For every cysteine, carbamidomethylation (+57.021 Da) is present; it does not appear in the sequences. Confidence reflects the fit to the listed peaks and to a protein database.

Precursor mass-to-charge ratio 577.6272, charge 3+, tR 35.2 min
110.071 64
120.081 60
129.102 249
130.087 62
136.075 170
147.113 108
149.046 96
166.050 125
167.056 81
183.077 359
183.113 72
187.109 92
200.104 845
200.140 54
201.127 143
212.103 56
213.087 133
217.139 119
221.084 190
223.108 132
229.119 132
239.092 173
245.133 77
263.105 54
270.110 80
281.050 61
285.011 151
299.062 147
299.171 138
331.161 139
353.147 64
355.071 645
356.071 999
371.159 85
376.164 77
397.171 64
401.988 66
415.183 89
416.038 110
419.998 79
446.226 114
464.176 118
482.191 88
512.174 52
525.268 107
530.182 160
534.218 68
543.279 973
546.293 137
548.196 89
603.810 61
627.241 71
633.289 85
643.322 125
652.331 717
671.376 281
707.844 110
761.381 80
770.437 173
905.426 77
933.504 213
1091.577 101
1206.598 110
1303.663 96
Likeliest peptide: AQVEPDGTYVKPPSDK [99%]
PTMs: none; Formula: C76H119N19O27; Intensity explained: 56%; Backbone bonds with an ion: 11 of 15; Source protein: Acyl-coenzyme A oxidase (acox1, F1R071); Organism: Danio rerio; Specificity: one end was not made by the enzyme; Order taken from the database: A1-Q2, G7-T8, P13-D15
Peak identities: 543.279 y5 | 200.104 b2 | 652.331 y12^2+ | 183.077 b2-NH3 | 671.376 y6 | 129.102 y1-H2O | 933.504 y8 | 770.437 y7 | 136.075 imm Y | 331.161 y3-H2O | 299.171 b3 | 546.293 y10^2+ | 213.087 PD internal | 229.119 VE internal | 643.322 b12^2+ | 446.226 y4 | 1206.598 y11 | 707.844 y13-H2O^2+ | 147.113 y1 | 525.268 b5 | 1091.577 y10 | 1303.663 y12 | 633.289 PDGTYV internal | 371.159 PDGT internal | 270.110 PDG internal | 534.218 PDGTY internal | 397.171 PPSD internal | 130.087 y1-NH3 | 603.810 y11^2+

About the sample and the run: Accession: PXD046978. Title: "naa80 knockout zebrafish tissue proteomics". Organism: Danio rerio. Sample details: material: gut; genotype: wild type. Proteins were cut into peptides with trypsin. Acquisition details: instrument Orbitrap Exploris 480, fragmentation HCD.